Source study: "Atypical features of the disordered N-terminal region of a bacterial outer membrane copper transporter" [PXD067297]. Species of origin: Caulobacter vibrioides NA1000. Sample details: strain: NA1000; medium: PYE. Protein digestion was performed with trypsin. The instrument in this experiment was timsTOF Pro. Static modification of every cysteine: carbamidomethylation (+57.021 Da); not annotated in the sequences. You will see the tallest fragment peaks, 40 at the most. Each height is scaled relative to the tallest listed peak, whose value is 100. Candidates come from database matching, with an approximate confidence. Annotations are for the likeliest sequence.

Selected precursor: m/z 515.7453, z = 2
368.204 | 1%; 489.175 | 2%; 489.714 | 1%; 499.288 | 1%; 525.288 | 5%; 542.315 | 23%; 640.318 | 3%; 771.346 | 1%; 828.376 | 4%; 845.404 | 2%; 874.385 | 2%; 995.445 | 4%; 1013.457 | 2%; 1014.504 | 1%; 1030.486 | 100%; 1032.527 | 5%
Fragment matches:
| m/z | ion |
|---|---|
| 542.315 | y4 |
| 845.404 | y7 +GMD |
| 489.175 | b5 |
| 525.288 | y4-NH3 |
| 640.318 | y5-NH3 |
| 771.346 | y6-NH3 |
| 828.376 | y7-NH3 |
| 1030.486 | p |
| 368.204 | int(PNR) |
Putative peptide: GQGMDPNRR
Estimated probability: 0.90
Molecular formula: C39H67N17O14S; Calculated mass: 1029.4774 Da; Precursor mass error: -1.3 ppm; Matched intensity: 89%; Taxon: Caulobacter vibrioides; Order not fixed by the main ion series: G1-Q2, G3-D5, P6-R9